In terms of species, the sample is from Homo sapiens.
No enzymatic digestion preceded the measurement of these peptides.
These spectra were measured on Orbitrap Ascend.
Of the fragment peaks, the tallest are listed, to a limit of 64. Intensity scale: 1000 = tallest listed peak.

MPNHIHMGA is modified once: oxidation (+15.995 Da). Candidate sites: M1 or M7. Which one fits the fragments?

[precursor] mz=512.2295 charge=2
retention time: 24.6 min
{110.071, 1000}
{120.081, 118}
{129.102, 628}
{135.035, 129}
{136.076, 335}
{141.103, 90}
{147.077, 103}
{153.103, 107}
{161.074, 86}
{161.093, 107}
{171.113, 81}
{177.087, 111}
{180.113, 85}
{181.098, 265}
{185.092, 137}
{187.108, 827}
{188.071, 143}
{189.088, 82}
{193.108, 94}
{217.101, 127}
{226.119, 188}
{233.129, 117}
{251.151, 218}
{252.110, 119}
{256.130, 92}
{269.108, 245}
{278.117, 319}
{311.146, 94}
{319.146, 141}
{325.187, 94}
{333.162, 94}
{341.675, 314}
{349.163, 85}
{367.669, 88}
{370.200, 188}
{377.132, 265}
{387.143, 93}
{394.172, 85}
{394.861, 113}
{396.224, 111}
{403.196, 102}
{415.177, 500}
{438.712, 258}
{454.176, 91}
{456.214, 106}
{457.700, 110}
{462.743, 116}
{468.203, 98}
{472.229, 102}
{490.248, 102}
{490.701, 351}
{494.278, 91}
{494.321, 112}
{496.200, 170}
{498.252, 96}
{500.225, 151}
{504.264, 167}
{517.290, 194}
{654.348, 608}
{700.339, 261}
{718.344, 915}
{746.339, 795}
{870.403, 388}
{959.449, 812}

The ions y3 at 278.117, y4 at 415.177 and b6 at 746.339 fit M1 and not M7. The site is M1: M(ox)PNHIHMGA.

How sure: secure, 99%
Explained peaks: imm(H) = 110.071; a6 = 718.344; b6 = 746.339; y4 = 415.177; b8-CH4SO = 870.403; y3 = 278.117; b2-CH4SO = 181.098; y8++ = 438.712; b4 = 496.200; a2 = 217.101; y2 = 147.077; a4 = 468.203; y6++ = 333.162; internal PNH = 349.163